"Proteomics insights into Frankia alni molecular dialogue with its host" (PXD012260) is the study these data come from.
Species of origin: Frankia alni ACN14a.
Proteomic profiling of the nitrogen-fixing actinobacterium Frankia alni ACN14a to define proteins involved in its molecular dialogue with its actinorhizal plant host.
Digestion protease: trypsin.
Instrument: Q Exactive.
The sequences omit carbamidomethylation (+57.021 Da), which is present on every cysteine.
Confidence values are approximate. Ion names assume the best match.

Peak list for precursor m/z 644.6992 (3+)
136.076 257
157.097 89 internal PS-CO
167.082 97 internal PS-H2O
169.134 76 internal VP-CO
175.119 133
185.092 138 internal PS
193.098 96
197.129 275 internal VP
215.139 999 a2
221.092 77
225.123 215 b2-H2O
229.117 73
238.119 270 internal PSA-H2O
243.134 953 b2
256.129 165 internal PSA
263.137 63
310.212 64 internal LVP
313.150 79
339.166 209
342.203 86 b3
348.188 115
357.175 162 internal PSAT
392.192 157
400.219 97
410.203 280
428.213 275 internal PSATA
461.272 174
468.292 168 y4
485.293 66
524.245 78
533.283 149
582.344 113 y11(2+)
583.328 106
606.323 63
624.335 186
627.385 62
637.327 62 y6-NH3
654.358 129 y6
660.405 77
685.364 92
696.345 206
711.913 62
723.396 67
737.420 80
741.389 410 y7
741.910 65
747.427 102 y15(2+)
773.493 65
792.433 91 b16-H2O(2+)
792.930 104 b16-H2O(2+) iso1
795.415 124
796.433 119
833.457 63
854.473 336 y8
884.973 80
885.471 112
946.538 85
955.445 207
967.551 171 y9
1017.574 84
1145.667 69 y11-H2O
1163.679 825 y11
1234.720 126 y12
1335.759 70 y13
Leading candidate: ELVPSATAPVILSADHLAK
Est. probability: 0.99
Lower-ranked matches: none close
Mods: none; Intensity explained: 62%; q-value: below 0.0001
Probable second peptide in the scan: GYICVYPFNR, charge 2, m/z 644.81; its peaks: 175.119 is y1 | 221.092 is b2 | 533.283 is y4 | 696.345 is y5 | 795.415 is y6 | 955.445 is y7